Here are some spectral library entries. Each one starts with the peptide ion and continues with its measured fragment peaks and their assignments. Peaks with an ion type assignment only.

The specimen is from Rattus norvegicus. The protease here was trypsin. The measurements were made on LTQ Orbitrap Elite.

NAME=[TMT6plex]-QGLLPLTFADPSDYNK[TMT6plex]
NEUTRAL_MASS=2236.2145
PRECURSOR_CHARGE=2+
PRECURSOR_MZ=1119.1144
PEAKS
230.171 / 38 = whole tag
330.236 / 20 = a1
358.231 / 22 = b1
376.278 / 18 = y1
415.250 / 44 = b2
490.322 / 17 = y2
500.339 / 36 = a3
528.335 / 100 = b3
613.428 / 17 = a4
641.418 / 84 = b4
653.389 / 25 = y3
952.493 / 76 = y6
Confidence: 0.99